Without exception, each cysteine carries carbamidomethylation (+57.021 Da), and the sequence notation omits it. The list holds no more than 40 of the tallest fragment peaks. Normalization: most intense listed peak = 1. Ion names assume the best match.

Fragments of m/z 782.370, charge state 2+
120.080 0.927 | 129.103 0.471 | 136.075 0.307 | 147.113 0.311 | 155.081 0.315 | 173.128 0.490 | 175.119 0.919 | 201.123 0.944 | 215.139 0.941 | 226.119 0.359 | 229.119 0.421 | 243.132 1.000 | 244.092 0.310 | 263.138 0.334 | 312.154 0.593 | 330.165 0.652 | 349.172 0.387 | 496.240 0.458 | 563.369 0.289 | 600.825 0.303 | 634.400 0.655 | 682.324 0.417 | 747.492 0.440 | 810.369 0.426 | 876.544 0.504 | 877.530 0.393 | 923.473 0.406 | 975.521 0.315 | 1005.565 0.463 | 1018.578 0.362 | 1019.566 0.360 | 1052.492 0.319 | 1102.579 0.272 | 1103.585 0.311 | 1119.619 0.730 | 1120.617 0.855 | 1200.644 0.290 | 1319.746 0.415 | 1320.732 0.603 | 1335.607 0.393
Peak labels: 201.123 -> a2, 120.080 -> F immonium, 129.103 -> y1-H2O, 496.240 -> y4, 810.369 -> y6, 229.119 -> b2, 682.324 -> y5, 923.473 -> y7, 1335.607 -> y11, 349.172 -> y3, 1052.492 -> y8, 147.113 -> y1
Best match: VEGPEEIQWFSDK
How sure: high, 99%
Modified residues: none
Matched intensity: 30%
Cleavages seen: 8 of 12
Protein match: Citramalyl-CoA lyase, mitochondrial (Clybl, Q5I0K3)
Location: 136-148
Order not fixed by the main ion series: V1-E2, G3-E5, S11-D12

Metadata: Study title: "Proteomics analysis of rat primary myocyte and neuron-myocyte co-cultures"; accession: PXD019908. The origin of the sample is Rattus norvegicus. Conditions of this sample: material: neonatal cardiomyocyte and sympathetic neuron co-culture cells; treatment: co-culture with sympathetic stellate neurons. The proteins had been digested by trypsin. The data come from Q Exactive.